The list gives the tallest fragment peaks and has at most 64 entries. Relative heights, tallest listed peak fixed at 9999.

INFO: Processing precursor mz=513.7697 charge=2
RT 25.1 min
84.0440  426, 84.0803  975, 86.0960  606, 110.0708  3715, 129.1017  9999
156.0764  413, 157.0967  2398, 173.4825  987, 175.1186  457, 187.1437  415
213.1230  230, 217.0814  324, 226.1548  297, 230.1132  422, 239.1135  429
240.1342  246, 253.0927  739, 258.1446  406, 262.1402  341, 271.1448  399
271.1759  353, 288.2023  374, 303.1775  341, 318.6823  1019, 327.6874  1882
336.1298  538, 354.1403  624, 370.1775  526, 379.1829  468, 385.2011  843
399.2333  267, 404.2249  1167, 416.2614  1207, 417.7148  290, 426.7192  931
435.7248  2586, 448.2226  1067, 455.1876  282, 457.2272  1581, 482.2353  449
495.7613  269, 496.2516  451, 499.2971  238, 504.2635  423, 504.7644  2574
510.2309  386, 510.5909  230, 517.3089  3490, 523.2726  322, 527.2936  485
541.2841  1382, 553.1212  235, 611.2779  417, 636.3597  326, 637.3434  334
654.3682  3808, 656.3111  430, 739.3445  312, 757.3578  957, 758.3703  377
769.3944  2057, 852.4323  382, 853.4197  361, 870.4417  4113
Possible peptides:
1. GVTDHTQRL - 99%
PTMs: none; Calculated monoisotopic mass: 1025.5254 Da; Error: -0.5 ppm; Share of listed intensity explained: 78%; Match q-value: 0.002; Protein match: Cytoplasmic dynein 1 heavy chain 1 (DYNC1H1, Q14204); Protein positions: 3848-3856; Taxon: Homo sapiens; Observed mass: 1025.525 Da; Order not shown by the fragments: G1-V2
Peak assignments:
84.0440,imm. Q-NH3
86.0960,imm. L/I
110.0708,imm. H
129.1017,a2
157.0967,b2
217.0814,internal TD
230.1132,internal TQ
239.1135,internal HT
240.1342,b3-H2O
253.0927,internal DH
258.1446,b3
271.1759,y2-NH3
288.2023,y2
318.6823,y5-H2O++
327.6874,y5++
336.1298,internal TDH-H2O
354.1403,internal TDH
385.2011,y6++
399.2333,y3-NH3
416.2614,y3
426.7192,y7-H2O++
435.7248,y7++
448.2226,b8++
455.1876,internal TDHT
482.2353,a5
499.2971,y4-H2O
504.7644,p-H2O++
510.2309,b5
517.3089,y4
523.2726,internal HTQR
611.2779,b6
636.3597,y5-H2O
637.3434,y5-NH3
654.3682,y5
769.3944,y6
852.4323,y7-H2O
853.4197,y7-NH3
870.4417,y7

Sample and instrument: The origin of the sample is Homo sapiens. Experimental condition: run type: fraction series; strain: SK-N-MC expressing HLA-A*02:01; material: cells; health: Ewing sarcoma; treatment: interferon gamma; dose: 100 IU/mL; time: 24 h; extract: HLA class I peptides (bb7.2 immunoprecipitation); fraction: 10. No protease was added before measurement. Data were collected with HCD fragmentation on Orbitrap Fusion.